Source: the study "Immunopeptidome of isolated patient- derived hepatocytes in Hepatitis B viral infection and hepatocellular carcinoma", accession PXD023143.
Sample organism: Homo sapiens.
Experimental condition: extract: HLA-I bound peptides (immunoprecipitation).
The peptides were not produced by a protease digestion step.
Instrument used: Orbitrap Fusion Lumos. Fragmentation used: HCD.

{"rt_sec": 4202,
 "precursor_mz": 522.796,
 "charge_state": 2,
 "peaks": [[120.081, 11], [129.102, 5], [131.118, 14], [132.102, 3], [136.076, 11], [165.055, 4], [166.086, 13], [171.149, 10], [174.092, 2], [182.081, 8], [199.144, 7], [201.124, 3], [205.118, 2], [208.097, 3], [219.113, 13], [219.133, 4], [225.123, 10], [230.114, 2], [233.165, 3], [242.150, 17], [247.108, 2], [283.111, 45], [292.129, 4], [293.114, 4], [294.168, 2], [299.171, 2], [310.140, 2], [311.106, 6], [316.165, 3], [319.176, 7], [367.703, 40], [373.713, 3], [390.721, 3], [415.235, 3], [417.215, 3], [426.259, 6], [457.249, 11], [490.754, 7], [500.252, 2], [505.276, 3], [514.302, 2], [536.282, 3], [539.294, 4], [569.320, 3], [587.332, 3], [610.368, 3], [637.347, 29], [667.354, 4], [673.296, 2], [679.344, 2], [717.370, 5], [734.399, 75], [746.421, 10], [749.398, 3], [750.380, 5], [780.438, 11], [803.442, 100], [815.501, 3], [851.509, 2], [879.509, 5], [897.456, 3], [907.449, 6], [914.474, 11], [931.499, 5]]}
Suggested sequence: LQGPLRDVF
Estimated probability: 99%
PTMs: none
Intensity explained: 36%
Bond coverage: 6 of 8
Observed mass: 1043.577 Da
Fragment ions: immonium F 120.081, y1 166.086, b2-NH3 225.123, b2 242.150, b3 299.171, y6(2+) 373.713, b7(2+) 390.721, y8-H2O(2+) 457.249, y4 536.282, y6 746.421, b7 780.438, y7 803.442, a8 851.509, b8 879.509, y8-NH3 914.474, y8 931.499